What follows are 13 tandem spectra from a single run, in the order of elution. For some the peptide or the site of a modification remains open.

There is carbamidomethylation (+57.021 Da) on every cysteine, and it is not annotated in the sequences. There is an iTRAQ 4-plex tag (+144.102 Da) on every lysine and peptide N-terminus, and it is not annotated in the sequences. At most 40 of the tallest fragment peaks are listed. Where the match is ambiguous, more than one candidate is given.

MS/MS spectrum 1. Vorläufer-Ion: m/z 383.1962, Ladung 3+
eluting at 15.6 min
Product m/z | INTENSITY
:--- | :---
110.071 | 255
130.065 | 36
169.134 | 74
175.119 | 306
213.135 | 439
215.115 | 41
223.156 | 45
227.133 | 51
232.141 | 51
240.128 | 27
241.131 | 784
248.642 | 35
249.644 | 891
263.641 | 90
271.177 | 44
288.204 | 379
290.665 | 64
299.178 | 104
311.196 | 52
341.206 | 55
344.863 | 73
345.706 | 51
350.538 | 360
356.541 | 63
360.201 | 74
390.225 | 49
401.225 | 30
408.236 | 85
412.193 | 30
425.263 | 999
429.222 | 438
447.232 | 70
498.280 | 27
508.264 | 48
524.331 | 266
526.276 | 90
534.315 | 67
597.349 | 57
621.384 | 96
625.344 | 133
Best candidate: SQS(+79.97)PVHLR
P(correct): 0.99
Chemical formula: C43[13C]3H79N15[15N]O16P | Explained intensity: 59% | Backbone bonds with an ion: 7 of 7 | From protein: Msx2-interacting protein (SPEN, Q96T58) | Organism: Homo sapiens | Residues whose order the peaks leave open: none
Peak assignments:
175.12 → y1
288.20 → y2
425.26 → y3
213.14 → y3++
524.33 → y4
621.38 → y5
311.20 → y5++
232.14 → b1
360.20 → b2
271.18 → y2-NH3
408.24 → y3-NH3
345.71 → y6-H3PO4++
429.22 → b3-H3PO4
526.28 → b4-H3PO4
625.34 → b5-H3PO4
350.54 → parent-H3PO4+++
110.07 → imm(H)

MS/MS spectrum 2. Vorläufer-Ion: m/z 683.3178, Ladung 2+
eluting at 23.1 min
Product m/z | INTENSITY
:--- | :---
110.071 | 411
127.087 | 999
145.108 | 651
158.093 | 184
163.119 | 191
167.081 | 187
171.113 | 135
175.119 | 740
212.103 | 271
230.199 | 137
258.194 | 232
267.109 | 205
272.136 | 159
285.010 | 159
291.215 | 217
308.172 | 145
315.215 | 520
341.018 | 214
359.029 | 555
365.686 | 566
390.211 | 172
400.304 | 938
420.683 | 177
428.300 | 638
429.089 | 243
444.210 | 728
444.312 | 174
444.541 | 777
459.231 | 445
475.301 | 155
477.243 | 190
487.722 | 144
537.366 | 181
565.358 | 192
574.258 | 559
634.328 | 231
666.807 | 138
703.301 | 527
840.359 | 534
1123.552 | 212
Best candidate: LGIHEDS(+79.97)TNR
P(correct): 0.95
Close rivals: LGIHEDST(+79.97)NR, probability 0.05
These differ only in where the modification sits.
Chemical formula: C50[13C]3H89N17[15N]O22P | Explained intensity: 57% | Backbone bonds with an ion: 6 of 9 | From protein: Heat shock protein HSP 90-beta (HSP90AB1, P08238) | Organism: Homo sapiens | Residues whose order the peaks leave open: E5-S7, T8-N9
Peak assignments for the leading candidate:
175.12 → y1
390.21 → y3
258.19 → b1
315.22 → b2
428.30 → b3
565.36 → b4
158.09 → y1-NH3
272.14 → y2-NH3
459.23 → y4-H3PO4
574.26 → y5-H3PO4
703.30 → y6-H3PO4
840.36 → y7-H3PO4
420.68 → y7-H3PO4++
230.20 → a1
400.30 → a3
537.37 → a4
634.33 → parent-H3PO4++
171.11 → internal GI
267.11 → internal HE
308.17 → internal GIH
110.07 → imm(H)
145.11 → cleaved tag

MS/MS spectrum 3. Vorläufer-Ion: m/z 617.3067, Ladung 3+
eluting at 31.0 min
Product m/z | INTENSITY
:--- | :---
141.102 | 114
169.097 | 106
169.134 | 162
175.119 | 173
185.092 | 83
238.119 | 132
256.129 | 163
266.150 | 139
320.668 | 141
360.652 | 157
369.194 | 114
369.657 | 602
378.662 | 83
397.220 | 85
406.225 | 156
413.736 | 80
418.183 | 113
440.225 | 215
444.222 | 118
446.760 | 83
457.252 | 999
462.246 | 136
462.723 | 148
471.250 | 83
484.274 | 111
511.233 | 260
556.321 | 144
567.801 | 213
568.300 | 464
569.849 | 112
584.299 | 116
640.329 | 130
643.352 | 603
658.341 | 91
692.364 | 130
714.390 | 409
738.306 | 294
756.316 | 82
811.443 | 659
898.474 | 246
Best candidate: RNS(+79.97)SSPVSPASVPGQR
P(correct): 0.60
Close rivals: RNSSS(+79.97)PVSPASVPGQR, probability 0.30; RNSS(+79.97)SPVSPASVPGQR, probability 0.10
These differ only in where the modification sits.
From protein: Probable E3 ubiquitin-protein ligase IRF2BPL (IRF2BPL, Q9H1B7) | Organism: Homo sapiens
Peak assignments for the leading candidate:
175.12 → y1
457.25 → y4
556.32 → y5
643.35 → y6
714.39 → y7
811.44 → y8
406.23 → y8++
898.47 → y9
756.32 → b5
378.66 → b5++
440.23 → y4-NH3
397.22 → y8-H2O++
484.27 → b3-H3PO4
658.34 → b5-H3PO4
738.31 → b5-H2O
369.66 → b5-H2O++
418.18 → b6-H2O++
471.25 → b8-H3PO4++
511.23 → b8-H2O++
141.10 → internal PA-CO
169.10 → internal PA
185.09 → internal SP
238.12 → internal SPA-H2O
256.13 → internal SPA

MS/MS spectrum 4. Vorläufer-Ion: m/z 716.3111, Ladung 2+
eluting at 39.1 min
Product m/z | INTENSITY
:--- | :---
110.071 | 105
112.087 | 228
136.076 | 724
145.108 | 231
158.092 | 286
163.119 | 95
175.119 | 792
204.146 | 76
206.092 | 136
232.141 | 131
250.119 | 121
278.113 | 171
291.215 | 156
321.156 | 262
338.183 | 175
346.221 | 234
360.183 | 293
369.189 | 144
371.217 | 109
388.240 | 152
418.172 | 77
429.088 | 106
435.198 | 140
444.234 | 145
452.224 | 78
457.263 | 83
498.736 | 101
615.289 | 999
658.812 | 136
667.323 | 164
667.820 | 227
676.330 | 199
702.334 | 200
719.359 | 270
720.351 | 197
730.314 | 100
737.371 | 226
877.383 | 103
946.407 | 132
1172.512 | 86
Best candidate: SRS(+79.97)FDYNYR
P(correct): 0.99
Chemical formula: C57[13C]3H87N17[15N]O21P | Explained intensity: 76% | Backbone bonds with an ion: 8 of 8 | From protein: Serine/arginine-rich splicing factor 10 (SRSF10, O75494) | Organism: Homo sapiens | Residues whose order the peaks leave open: none
Peak assignments:
175.12 → y1
338.18 → y2
452.22 → y3
615.29 → y4
730.31 → y5
877.38 → y6
232.14 → b1
388.24 → b2
158.09 → y1-NH3
321.16 → y2-NH3
435.20 → y3-NH3
946.41 → y7-H3PO4
371.22 → b2-NH3
457.26 → b3-H3PO4
719.36 → b5-H3PO4
360.18 → b5-H3PO4++
498.74 → b7-H3PO4++
204.15 → a1
667.32 → parent-H3PO4++
250.12 → internal YN-CO
278.11 → internal YN
112.09 → imm(R-NH3)
136.08 → imm(Y)
145.11 → cleaved tag
667.82 → parent-H3PO4++ isotope
720.35 → b5-H3PO4 isotope

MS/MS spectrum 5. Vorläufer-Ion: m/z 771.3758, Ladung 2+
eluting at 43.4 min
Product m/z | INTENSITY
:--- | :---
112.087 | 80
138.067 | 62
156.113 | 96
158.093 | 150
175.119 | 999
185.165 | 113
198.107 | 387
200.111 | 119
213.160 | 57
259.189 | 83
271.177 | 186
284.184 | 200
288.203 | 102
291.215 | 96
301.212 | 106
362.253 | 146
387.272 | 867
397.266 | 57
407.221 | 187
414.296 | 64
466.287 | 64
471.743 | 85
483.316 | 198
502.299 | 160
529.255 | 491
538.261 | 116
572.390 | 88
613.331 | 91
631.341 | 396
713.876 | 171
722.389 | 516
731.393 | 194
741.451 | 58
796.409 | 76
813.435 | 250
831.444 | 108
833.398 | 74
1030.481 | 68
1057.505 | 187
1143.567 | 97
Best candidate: RLS(+79.97)QSDEDVIR
P(correct): 0.90
Close rivals: RLSQS(+79.97)DEDVIR, probability 0.05
These differ only in where the modification sits.
Chemical formula: C57[13C]3H105N19[15N]O25P | Explained intensity: 73% | Backbone bonds with an ion: 8 of 10 | From protein: WD repeat-containing protein 26 (WDR26, Q9H7D7) | Organism: Homo sapiens | Residues whose order the peaks leave open: S3-Q4, S5-D6
Peak assignments for the leading candidate:
175.12 → y1
288.20 → y2
387.27 → y3
502.30 → y4
631.34 → y5
833.40 → y7
301.21 → b1
414.30 → b2
158.09 → y1-NH3
271.18 → y2-NH3
613.33 → y5-H2O
1030.48 → y9-H3PO4
1143.57 → y10-H3PO4
397.27 → b2-NH3
483.32 → b3-H3PO4
813.44 → b6-H3PO4
407.22 → b6-H3PO4++
471.74 → b7-H3PO4++
1057.51 → b8-H3PO4
529.26 → b8-H3PO4++
722.39 → parent-H3PO4++
185.17 → internal VI-CO
213.16 → internal VI
112.09 → imm(R-NH3)

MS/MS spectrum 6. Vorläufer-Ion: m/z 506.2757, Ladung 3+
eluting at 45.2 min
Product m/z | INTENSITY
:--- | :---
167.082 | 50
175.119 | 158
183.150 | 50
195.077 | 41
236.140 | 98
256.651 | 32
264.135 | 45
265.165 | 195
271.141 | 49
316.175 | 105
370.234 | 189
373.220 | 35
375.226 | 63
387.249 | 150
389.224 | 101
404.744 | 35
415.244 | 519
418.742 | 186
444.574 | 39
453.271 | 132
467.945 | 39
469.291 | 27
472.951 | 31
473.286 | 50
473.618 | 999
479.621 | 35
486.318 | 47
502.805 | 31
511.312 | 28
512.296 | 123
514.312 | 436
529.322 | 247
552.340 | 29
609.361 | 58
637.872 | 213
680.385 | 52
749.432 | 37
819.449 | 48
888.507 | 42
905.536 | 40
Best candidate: GNVVPS(+79.97)PLPTRR
P(correct): 0.99
Chemical formula: C60[13C]3H110N20[15N]O20P | Explained intensity: 74% | Backbone bonds with an ion: 6 of 11 | From protein: Calcium-regulated heat-stable protein 1 (CARHSP1, Q9Y2V2) | Organism: Homo sapiens | Residues whose order the peaks leave open: G1-N2, P5-S6, P7-L8, P9-R11
Peak assignments:
175.12 → y1
529.32 → y4
265.17 → y4++
370.23 → y6++
316.18 → b2
415.24 → b3
514.31 → b4
511.31 → y4-H2O
512.30 → y4-NH3
256.65 → y4-NH3++
404.74 → y7-H3PO4++
905.54 → y8-H3PO4
453.27 → y8-H3PO4++
502.81 → y9-H3PO4++
552.34 → y10-H3PO4++
609.36 → y11-H3PO4++
680.39 → b6-H3PO4
387.25 → a3
486.32 → a4
473.62 → parent-H3PO4+++

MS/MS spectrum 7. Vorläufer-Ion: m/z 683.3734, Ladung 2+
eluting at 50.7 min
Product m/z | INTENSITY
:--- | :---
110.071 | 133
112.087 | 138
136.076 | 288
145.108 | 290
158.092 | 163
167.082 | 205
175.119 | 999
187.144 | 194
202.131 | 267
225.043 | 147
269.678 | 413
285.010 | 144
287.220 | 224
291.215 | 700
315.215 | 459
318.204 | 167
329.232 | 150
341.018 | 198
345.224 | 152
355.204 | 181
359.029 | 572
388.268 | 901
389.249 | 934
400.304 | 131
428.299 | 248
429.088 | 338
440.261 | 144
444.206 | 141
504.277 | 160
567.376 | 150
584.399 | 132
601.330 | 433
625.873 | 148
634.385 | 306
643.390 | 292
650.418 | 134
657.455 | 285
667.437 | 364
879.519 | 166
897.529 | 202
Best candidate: GILRT(+79.97)PDTIR
P(correct): 0.99
Chemical formula: C53[13C]3H101N17[15N]O19P | Explained intensity: 48% | Backbone bonds with an ion: 8 of 9 | From protein: Clathrin heavy chain 1 (CLTC, Q00610) | Organism: Homo sapiens | Residues whose order the peaks leave open: T8-I9
Peak assignments:
175.12 → y1
389.25 → y3
504.28 → y4
601.33 → y5
202.13 → b1
315.22 → b2
428.30 → b3
584.40 → b4
158.09 → y1-NH3
567.38 → b4-NH3
667.44 → b5-H3PO4
879.52 → b7-H3PO4
440.26 → b7-H3PO4++
287.22 → a2
400.30 → a3
634.39 → parent-H3PO4++
112.09 → imm(R-NH3)
145.11 → cleaved tag

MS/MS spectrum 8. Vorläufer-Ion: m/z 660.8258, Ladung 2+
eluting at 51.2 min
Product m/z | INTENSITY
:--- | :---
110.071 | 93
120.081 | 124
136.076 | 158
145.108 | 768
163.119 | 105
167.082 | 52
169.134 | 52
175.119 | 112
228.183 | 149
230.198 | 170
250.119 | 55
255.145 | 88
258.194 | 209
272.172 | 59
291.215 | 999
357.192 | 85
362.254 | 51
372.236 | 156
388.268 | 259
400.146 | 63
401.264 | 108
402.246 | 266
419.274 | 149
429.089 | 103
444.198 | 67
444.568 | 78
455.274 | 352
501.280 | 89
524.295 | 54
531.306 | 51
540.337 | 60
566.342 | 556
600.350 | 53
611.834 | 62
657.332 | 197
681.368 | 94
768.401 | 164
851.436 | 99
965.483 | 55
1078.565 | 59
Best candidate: LNT(+79.97)SDFQK
P(correct): 0.98
Chemical formula: C49[13C]6H90N13[15N]2O20P | Explained intensity: 69% | Backbone bonds with an ion: 7 of 7 | From protein: Proline-rich AKT1 substrate 1 (AKT1S1, Q96B36) | Organism: Homo sapiens | Residues whose order the peaks leave open: none
Peak assignments:
291.22 → y1
419.27 → y2
566.34 → y3
681.37 → y4
768.40 → y5
258.19 → b1
372.24 → b2
401.26 → y2-H2O
402.25 → y2-NH3
851.44 → y6-H3PO4
965.48 → y7-H3PO4
455.27 → b3-H3PO4
657.33 → b5-H3PO4
230.20 → a1
611.83 → parent-H3PO4++
120.08 → imm(F)
145.11 → cleaved tag

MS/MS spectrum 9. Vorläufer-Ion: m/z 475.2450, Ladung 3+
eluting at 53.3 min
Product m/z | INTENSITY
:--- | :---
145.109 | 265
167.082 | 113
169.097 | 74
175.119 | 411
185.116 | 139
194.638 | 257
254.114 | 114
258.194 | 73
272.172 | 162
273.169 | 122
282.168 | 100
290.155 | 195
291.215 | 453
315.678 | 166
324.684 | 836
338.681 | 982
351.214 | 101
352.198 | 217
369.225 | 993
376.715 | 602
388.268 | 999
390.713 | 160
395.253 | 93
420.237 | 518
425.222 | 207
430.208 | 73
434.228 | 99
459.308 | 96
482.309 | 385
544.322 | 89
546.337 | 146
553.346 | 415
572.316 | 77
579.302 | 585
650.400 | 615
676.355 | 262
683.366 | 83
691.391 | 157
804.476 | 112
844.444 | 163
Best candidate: HLDS(+79.97)PPAIPPR
P(correct): 0.99
Chemical formula: C58[13C]3H99N17[15N]O19P | Explained intensity: 53% | Backbone bonds with an ion: 8 of 10 | From protein: Son of sevenless homolog 1 (SOS1, Q07889) | Organism: Homo sapiens | Residues whose order the peaks leave open: D3-P5
Peak assignments:
175.12 → y1
272.17 → y2
369.23 → y3
185.12 → y3++
482.31 → y4
553.35 → y5
650.40 → y6
282.17 → b1
395.25 → b2
351.21 → y3-H2O
352.20 → y3-NH3
579.30 → b4-H3PO4
290.16 → b4-H3PO4++
676.36 → b5-H3PO4
338.68 → b5-H3PO4++
844.44 → b7-H3PO4
169.10 → internal PA
145.11 → cleaved tag

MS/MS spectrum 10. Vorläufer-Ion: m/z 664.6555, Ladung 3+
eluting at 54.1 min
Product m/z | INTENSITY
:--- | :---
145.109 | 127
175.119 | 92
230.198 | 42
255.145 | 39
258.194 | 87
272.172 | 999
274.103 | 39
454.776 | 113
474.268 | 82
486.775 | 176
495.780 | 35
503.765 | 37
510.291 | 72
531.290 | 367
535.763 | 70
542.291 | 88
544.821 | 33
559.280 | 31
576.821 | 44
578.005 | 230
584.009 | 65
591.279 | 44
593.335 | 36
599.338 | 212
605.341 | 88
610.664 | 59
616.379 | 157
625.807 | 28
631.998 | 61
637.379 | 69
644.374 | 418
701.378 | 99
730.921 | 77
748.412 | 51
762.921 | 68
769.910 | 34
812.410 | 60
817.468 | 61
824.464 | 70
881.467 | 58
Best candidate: ISEGLPT(+79.97)PTKM(+15.99)T(+79.97)PR
P(correct): 0.85
Close rivals: ISEGLPT(+79.97)PT(+79.97)KM(+15.99)TPR, probability 0.10
These differ only in where the modification sits.
Chemical formula: C74[13C]6H140N20[15N]2O30P2S | Explained intensity: 63% | Backbone bonds with an ion: 7 of 13 | From protein: Retinoblastoma-associated protein (RB1, P06400) | Organism: Homo sapiens | Residues whose order the peaks leave open: S2-E3, P6-T7, P8-T12
Peak assignments for the leading candidate:
175.12 → y1
272.17 → y2
535.76 → y7++
258.19 → b1
474.27 → b3
531.29 → b4
644.37 → b5
255.15 → y2-NH3
486.78 → y7-H3PO4++
503.77 → y7-CH4SO++
625.81 → y9-H3PO4++
824.46 → b7-H3PO4
230.20 → a1
616.38 → a5
632.00 → parent-H3PO4+++
274.10 → internal SEG
145.11 → cleaved tag

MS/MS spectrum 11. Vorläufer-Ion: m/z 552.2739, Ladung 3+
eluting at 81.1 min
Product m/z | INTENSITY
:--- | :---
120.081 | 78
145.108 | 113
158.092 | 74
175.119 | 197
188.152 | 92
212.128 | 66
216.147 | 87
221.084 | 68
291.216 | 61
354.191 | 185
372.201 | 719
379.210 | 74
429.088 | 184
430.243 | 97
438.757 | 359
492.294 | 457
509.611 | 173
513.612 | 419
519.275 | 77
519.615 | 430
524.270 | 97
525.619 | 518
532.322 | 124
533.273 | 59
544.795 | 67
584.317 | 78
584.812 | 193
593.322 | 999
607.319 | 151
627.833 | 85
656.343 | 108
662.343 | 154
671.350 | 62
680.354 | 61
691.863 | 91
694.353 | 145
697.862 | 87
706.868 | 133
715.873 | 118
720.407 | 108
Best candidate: ASS(+79.97)PPDRIDIFGR
P(correct): 0.90
Close rivals: AS(+79.97)SPPDRIDIFGR, probability 0.05
These differ only in where the modification sits.
Chemical formula: C66[13C]3H112N20[15N]O24P | Explained intensity: 65% | Backbone bonds with an ion: 9 of 12 | From protein: Arginine and glutamate-rich protein 1 (ARGLU1, Q9NWB6) | Organism: Homo sapiens | Residues whose order the peaks leave open: S2-S3, P5-D6, F11-G12
Peak assignments for the leading candidate:
175.12 → y1
379.21 → y3
492.29 → y4
607.32 → y5
720.41 → y6
438.76 → y7++
544.80 → y9++
593.32 → y10++
216.15 → b1
158.09 → y1-NH3
430.24 → y7-NH3++
584.32 → y10-H2O++
584.81 → y10-NH3++
627.83 → y11-H3PO4++
671.35 → y12-H3PO4++
372.20 → b3-H3PO4
533.27 → b9-H3PO4++
691.86 → b12-H3PO4++
188.15 → a1
519.62 → parent-H3PO4+++
694.35 → internal PPDRID
120.08 → imm(F)
145.11 → cleaved tag

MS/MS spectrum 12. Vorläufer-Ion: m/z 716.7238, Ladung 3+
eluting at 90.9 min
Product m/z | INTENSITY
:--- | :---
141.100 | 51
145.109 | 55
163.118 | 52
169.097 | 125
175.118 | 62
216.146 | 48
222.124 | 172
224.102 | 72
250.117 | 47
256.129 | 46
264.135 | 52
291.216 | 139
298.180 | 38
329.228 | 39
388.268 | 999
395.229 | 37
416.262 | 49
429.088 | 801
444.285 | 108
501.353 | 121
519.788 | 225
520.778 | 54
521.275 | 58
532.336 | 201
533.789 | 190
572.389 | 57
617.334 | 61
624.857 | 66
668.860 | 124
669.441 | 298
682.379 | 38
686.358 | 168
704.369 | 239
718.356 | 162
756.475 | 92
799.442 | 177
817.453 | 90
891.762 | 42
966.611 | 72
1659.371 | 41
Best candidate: ALSSGGSITS(+79.97)PPLSPALPK
P(correct): 0.85
Close rivals: ALSSGGSIT(+79.97)SPPLSPALPK, probability 0.10
These differ only in where the modification sits.
Chemical formula: C87[13C]6H159N22[15N]2O31P | Explained intensity: 58% | Backbone bonds with an ion: 14 of 18 | From protein: GRB10-interacting GYF protein 2 (GIGYF2, Q6Y7W6) | Organism: Homo sapiens | Residues whose order the peaks leave open: S4-G6, T9-S10, P12-L13
Peak assignments for the leading candidate:
291.22 → y1
388.27 → y2
501.35 → y3
572.39 → y4
669.44 → y5
756.48 → y6
966.61 → y8
532.34 → y9++
216.15 → b1
329.23 → b2
416.26 → b3
617.33 → b6
704.37 → b7
817.45 → b8
686.36 → b7-H2O
799.44 → b8-H2O
141.10 → internal PA-CO
169.10 → internal PA
256.13 → internal SPA
298.18 → internal PLS
395.23 → internal PPLS
145.11 → cleaved tag

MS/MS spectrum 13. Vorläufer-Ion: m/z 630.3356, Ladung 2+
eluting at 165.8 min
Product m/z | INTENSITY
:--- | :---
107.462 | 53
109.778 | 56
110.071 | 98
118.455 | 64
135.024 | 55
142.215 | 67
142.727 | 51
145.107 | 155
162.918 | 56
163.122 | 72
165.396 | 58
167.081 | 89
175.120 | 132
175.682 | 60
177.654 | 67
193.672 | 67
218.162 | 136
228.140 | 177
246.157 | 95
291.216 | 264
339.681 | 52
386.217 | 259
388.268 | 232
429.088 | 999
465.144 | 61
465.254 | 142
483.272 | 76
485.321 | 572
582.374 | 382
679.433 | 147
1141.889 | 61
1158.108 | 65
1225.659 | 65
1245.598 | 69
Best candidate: TAS(+79.97)PPPPPK
P(correct): 0.95
Chemical formula: C49[13C]6H91N12[15N]2O17P | Explained intensity: 46% | Backbone bonds with an ion: 6 of 8 | From protein: Serine/arginine repetitive matrix protein 1 (SRRM1, Q8IYB3) | Organism: Homo sapiens | Residues whose order the peaks leave open: A2-P4
Peak assignments:
291.22 → y1
388.27 → y2
485.32 → y3
582.37 → y4
679.43 → y5
246.16 → b1
386.22 → b3-H3PO4
483.27 → b4-H3PO4
218.16 → a1
145.11 → cleaved tag

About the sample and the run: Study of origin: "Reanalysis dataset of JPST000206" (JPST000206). Species of origin: Homo sapiens. IMAC phosphopeptide enrichment, iTRAQ labelling (metastatic 116/117, parent 114/115), SCX fractionation, reversed-phase LC-MS/MS on LTQ Orbitrap Velos with HCD or CID fragmentation. Sample details: strain: HCT116; material: cells; extract: IMAC phosphopeptide enrichment; itraq mix: metastatic clone (116, 117) and non-metastatic parent clone (114, 115). The digesting enzyme was trypsin. For these measurements the instrument was LTQ Orbitrap Velos.